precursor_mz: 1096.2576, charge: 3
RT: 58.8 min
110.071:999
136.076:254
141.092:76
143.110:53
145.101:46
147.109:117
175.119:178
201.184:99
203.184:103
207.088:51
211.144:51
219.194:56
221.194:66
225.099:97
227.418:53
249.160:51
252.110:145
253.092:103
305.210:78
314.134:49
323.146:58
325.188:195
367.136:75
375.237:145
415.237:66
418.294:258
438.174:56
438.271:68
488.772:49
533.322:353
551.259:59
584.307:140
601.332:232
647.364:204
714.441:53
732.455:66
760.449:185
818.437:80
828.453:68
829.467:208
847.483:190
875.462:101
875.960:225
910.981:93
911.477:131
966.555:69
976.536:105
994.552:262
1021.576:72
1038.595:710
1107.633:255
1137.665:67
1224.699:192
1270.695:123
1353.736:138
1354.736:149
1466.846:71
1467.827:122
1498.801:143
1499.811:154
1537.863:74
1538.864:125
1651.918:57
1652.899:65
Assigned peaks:
175.12  y1
375.24  y3
601.33  y5
828.45  y7
1038.60  y9
1137.67  y10
1224.70  y11
1353.74  y12
1466.85  y13
1537.86  y14
1651.92  y15
418.29  b1
533.32  b2
647.36  b3
760.45  b4
847.48  b5
994.55  b6
1107.63  b7
1270.70  b8
1498.80  b10
818.44  b11 2+
875.46  b12 2+
910.98  b13 2+
584.31  y5-NH3
1021.58  y9-NH3
829.47  b5-H2O
976.54  b6-H2O
732.46  a4
966.56  a6
211.14  int(PL)
225.10  int(DH-CO)
252.11  int(HN)
253.09  int(DH)
314.13  int(PES)
323.15  int(HNA)
325.19  int(PLN)
367.14  int(DHN)
438.17  int(DHNA)
438.27  int(PLNL)
110.07  immonium H
136.08  immonium Y
911.48  b13 2+ M+1
1354.74  y12 M+1
1499.81  b10 M+1
1538.86  y14 M+1
Possible identities: {"(itraq8)-LN(deam)NLSFLYLDHNALESVPLNLPESLR": "high, 98%"}
PTMs: an iTRAQ 8-plex tag on the N-terminus and deamidation on N2 | Elemental formula: C142[13C]7H236N37[15N]O45 | Monoisotopic mass: 3285.7552 Da | Matched intensity: 84% | Bonds covered: 20 of 25 | Protein match: Mimecan (OGN, A0A452EV37) | Order not fixed by the main ion series: L9-D10, P18-L19, N20-L21, P22-E23, S24-L25

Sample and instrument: Species sampled: Capra hircus. Recorded for this sample: strain: Anhui white goat; material: ovary; itraq mix: prepubertal and pubertal ovaries. Enzyme used for proteolysis: trypsin. The mass spectrometer used for acquisition was Q Exactive HF.